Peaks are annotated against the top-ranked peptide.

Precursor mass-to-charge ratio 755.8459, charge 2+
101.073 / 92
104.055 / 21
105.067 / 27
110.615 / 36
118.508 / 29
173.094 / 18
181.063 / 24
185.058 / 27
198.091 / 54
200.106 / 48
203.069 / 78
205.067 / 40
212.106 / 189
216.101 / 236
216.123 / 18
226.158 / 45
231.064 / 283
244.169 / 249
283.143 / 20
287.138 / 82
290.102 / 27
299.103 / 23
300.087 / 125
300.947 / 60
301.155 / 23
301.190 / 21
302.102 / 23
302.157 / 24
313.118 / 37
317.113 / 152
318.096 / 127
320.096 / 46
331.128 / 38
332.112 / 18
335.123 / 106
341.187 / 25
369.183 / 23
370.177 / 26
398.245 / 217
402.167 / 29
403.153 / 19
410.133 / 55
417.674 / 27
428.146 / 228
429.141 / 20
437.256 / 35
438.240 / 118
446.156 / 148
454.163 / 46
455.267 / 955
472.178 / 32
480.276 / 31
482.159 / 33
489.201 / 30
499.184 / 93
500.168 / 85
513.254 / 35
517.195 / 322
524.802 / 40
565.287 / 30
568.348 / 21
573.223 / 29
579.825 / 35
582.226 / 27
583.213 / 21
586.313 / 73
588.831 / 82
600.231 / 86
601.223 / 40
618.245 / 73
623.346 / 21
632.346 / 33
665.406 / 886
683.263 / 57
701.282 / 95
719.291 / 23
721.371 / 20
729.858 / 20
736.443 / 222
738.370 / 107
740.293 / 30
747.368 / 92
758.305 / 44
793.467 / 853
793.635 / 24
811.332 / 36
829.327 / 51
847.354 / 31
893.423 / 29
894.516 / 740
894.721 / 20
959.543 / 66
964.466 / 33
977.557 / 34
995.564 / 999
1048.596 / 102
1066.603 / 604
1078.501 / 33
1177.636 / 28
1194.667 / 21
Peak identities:
  565.29 y5
  893.42 y8 +NDV
  964.47 y9 +A
  1078.50 y10 +N
  205.07 b2 +M[+15.9949]G
  320.10 b3 +D
  618.25 b6 +LNA
  847.35 b8 +ND
  369.18 b4-64
  601.22 b6-17
  829.33 b8-18
  104.06 imm. M
Possible sequences: {"M[+15.9949]GDLNANDVTAAM[+15.9949]R": "90%"}
Molecular formula: C58H99N19O24S2
Theoretical neutral mass: 1509.6552 Da
Mass error: +14.6 ppm
Source protein: Large ribosomal subunit protein uL11 (rplK, A0AB35G1E5)
Residues: 111-124
Taxon: Leuconostoc gelidum
Neutral mass: 1509.677 Da
Residues whose order the peaks leave open: M1-G2, N7-D8, T10-R14
Probably co-isolated: DDSQATTGAPLGPGPK (2+, m/z 756.38): b2 231.06, y2 244.17, y3 301.19, b3 318.10, y4 398.25, b4 446.16, y5 455.27, b5 517.20, y7 665.41, b7 719.29, y8 736.44, y9 793.47, y10 894.52, y11 995.56, y12 1066.60, y13 1194.67

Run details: Proteins were cut into peptides with trypsin. Spectra were recorded on Q Exactive HF-X using HCD fragmentation.